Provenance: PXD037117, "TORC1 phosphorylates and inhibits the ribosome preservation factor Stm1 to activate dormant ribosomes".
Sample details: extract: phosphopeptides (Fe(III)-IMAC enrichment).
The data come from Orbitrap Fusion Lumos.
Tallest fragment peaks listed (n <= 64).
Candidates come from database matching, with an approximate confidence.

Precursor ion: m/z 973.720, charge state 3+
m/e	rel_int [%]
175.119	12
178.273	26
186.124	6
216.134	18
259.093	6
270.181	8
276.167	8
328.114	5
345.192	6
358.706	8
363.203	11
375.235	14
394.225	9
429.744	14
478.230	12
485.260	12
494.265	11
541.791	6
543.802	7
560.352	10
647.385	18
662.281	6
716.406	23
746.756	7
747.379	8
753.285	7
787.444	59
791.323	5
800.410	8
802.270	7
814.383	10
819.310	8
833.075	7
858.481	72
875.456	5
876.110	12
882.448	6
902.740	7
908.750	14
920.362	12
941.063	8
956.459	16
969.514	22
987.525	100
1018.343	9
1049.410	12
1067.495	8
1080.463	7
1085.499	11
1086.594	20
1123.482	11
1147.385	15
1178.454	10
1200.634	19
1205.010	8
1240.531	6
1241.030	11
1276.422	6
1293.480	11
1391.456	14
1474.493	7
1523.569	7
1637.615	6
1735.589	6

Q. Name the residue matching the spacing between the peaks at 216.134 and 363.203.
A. The step is 147.069; phenylalanine (F) has residue mass 147.068 and matches it.

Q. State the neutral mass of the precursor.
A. 2918.138 Da, found by subtracting 1.00728 from the m/z and multiplying the difference by 3.

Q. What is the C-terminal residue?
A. The residue is arginine (R).

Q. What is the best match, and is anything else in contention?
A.
1. SKFDS[Phospho]DEEEEDTENVEAAS[Phospho]SGKVTR (prob. 0.95)

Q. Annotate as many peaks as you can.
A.
| m/z | ion |
|---|---|
| 175.119 | y(1) |
| 276.167 | y(2) |
| 375.235 | y(3) |
| 560.352 | y(5) |
| 647.385 | y(6) |
| 814.383 | y(7) |
| 956.459 | y(9) |
| 1085.499 | y(10) |
| 1080.463 | y(19)(2+) |
| 216.134 | b(2) |
| 363.203 | b(3) |
| 478.230 | b(4) |
| 1018.343 | b(8) |
| 1147.385 | b(9) |
| 1276.422 | b(10) |
| 1391.456 | b(11) |
| 746.756 | b(12)(2+) |
| 1735.589 | b(14) |
| 716.406 | y(7)-H3PO4 |
| 358.706 | y(7)-H3PO4(2+) |
| 787.444 | y(8)-H3PO4 |
| 394.225 | y(8)-H3PO4(2+) |
| 858.481 | y(9)-H3PO4 |
| 429.744 | y(9)-H3PO4(2+) |
| 987.525 | y(10)-H3PO4 |
| 1067.495 | y(10)-H2O |
| 494.265 | y(10)-H3PO4(2+) |
| 1086.594 | y(11)-H3PO4 |
| 543.802 | y(11)-H3PO4(2+) |
| 1200.634 | y(12)-H3PO4 |
| 345.192 | b(3)-H2O |
| 662.281 | b(6)-H3PO4 |
| 791.323 | b(7)-H3PO4 |
| 920.362 | b(8)-H3PO4 |
| 1049.410 | b(9)-H3PO4 |
| 1178.454 | b(10)-H3PO4 |
| 1293.480 | b(11)-H3PO4 |
| 1474.493 | b(12)-H2O |
| 1523.569 | b(13)-H3PO4 |
| 802.270 | b(13)-H2O(2+) |
| 1637.615 | b(14)-H3PO4 |
| 819.310 | b(14)-H3PO4(2+) |
| 941.063 | precursor-H3PO4(3+) |
| 186.124 | int. GK |
| 259.093 | int. EE |

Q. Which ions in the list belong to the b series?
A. b2, b3, b4, b8, b9, b10, b11, b12 and b14.

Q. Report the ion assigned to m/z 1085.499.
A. That peak, m/z 1085.499, is y(10): the last 10 residues (EAASSGKVTR), charge 1+.

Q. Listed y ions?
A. y1, y2, y3, y5, y6, y7, y9, y10 and y19.